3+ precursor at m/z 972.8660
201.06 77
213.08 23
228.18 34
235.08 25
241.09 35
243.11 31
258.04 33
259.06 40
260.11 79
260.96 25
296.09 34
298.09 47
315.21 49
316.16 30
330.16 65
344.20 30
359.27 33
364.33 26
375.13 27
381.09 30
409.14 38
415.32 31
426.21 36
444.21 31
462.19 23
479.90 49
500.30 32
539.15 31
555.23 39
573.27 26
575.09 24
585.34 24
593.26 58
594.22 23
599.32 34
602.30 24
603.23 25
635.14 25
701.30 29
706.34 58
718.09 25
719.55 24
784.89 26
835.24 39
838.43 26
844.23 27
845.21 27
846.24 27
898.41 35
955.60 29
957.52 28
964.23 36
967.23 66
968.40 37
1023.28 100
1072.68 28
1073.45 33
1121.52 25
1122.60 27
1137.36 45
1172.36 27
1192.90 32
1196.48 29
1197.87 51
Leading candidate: HGTIALIEEGTPVFALATQEHVNLSIR (confidence 60%); alternatively HGTIALIEQGTPVFALATQEHVNLSIR selected as M+1 (confidence 30%)
The fragments do not clearly separate these candidates.
Fragment assignments (first sequence):
706.34: b7
593.26: b6
835.24: b8
409.14: b4
964.23: b9
898.41: y16++
296.09: b3
381.09: a4
1196.48: y10
701.30: y6
1122.60: b11
375.13: y3
838.43: y7
602.30: y5
575.09: b6-H2O
594.22: b6 iso1
462.19: b5-H2O

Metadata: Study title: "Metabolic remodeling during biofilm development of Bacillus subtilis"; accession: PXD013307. The specimen is from Bacillus subtilis subsp. subtilis NCIB 3610 = ATCC 6051 = DSM 10. Conditions of this sample: strain: NCIB 3610; material: pellicle biofilm cells; time: 28 h. Digest: trypsin. These are HCD spectra. Fragments were measured at unit resolution, so match them within 0.5 m/z.